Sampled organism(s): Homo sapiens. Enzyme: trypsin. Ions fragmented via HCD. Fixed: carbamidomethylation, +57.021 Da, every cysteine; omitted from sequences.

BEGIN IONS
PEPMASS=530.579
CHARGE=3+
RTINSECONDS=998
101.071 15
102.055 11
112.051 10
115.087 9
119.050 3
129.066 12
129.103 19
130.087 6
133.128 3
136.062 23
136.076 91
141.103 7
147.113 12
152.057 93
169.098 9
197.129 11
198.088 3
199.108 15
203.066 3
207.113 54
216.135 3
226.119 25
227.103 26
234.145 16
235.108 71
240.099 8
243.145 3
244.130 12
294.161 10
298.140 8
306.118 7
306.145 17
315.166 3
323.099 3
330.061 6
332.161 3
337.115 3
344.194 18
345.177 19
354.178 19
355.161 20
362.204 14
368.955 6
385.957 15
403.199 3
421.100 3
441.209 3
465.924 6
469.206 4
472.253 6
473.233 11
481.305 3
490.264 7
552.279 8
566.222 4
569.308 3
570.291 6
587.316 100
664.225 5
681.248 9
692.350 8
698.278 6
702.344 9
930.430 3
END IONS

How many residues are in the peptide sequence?
Length: 14 residues.

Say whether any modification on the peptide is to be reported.
No, there is none to report.

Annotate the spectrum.
immonium Q at 101.071; immonium E at 102.055; y1-H2O at 129.103; y1-NH3 at 130.087; immonium Y at 136.076; internal AP-CO at 141.103; y1 at 147.113; internal AP at 169.098; internal PE-CO at 199.108; a2 at 207.113; y2-H2O at 216.135; internal PQ at 226.119; internal PE at 227.103; y2 at 234.145; b2 at 235.108; y5++ at 294.161; internal APE at 298.140; b3 at 306.145; y3-H2O at 344.194; y3-NH3 at 345.177; internal PQQ at 354.178; internal PEQ at 355.161; y3 at 362.204; b4 at 403.199; internal PQQS at 441.209; internal PEQN at 469.206; y4-H2O at 472.253; y4-NH3 at 473.233; y4 at 490.264; y5-H2O at 569.308; y5-NH3 at 570.291; y5 at 587.316; internal PEQNND at 698.278; y6 at 702.344; y8 at 930.430

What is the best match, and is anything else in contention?
YAAPEQNNDPQQSK
How sure: 0.99
Lower-ranked matches: none in contention

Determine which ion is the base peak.
m/z 587.316, ion y5, the last 5 residues (PQQSK), charge 1+.

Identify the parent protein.
WD repeat-containing protein 36 (WDR36, Q8NI36), residues 745 to 758.

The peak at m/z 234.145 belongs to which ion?
Ion y2 is the peak at m/z 234.145: the last 2 residues (SK), charge 1+.